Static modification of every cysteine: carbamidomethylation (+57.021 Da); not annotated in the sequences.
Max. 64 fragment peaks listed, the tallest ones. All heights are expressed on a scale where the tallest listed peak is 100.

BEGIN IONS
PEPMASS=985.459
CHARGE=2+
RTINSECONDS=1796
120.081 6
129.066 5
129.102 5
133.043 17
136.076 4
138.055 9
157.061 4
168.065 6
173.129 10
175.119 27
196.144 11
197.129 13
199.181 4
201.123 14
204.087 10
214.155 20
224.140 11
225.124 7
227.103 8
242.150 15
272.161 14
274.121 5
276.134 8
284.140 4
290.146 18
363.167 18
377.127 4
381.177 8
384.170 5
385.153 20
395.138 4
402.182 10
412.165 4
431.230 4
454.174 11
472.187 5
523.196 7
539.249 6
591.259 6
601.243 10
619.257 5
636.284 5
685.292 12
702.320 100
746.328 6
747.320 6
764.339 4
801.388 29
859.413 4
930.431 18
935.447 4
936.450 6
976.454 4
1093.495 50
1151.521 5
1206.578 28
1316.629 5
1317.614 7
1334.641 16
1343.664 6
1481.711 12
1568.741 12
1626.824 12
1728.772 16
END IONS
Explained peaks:
imm(F): 120.081
imm(C(cam)): 133.043
imm(Y): 136.076
y1: 175.119
internal-VP: 197.129
a2: 214.155
b2-H2O: 224.140
b2-NH3: 225.124
b2: 242.150
internal-LC: 274.121
internal-FQ: 276.134
internal-PW: 284.140
y2: 290.146
internal-SFQ: 363.167
internal-CSF-H2O: 377.127
b3-H2O: 384.170
b3-NH3: 385.153
internal-CSF: 395.138
b3: 402.182
b4-NH3: 472.187
internal-CSFQ: 523.196
b5-NH3: 619.257
b5: 636.284
y5-NH3: 685.292
y5: 702.320
b6-H2O: 746.328
b6-NH3: 747.320
b6: 764.339
y6: 801.388
b7-H2O: 859.413
y7: 930.431
parent-H2O(2+): 976.454
y8: 1093.495
b9-H2O: 1151.521
y9: 1206.578
y10-H2O: 1316.629
y10-NH3: 1317.614
y10: 1334.641
y11: 1481.711
y12: 1568.741
y13: 1728.772
Sequence: QLCSFQIYEVPWEDR
Conf.: firm
PTMs: only the fixed ones
Molecular formula: C89H128N22O27S
Calculated monoisotopic mass: 1968.9040 Da
Matched intensity: 76%
Bonds covered: 11 of 14
From protein: Cystatin-SA (CST2, P09228)
Neutral mass: 1968.903 Da
Stretches of unproven order: Q1-L2, P11-E13

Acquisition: The biological material was derived from Homo sapiens. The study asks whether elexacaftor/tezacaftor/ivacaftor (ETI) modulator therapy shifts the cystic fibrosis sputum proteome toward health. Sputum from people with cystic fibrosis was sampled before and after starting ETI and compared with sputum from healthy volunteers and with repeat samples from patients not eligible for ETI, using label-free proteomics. Conditions of this sample: material: sputum. Protein cleavage by trypsin. Instrument used: Q Exactive HF.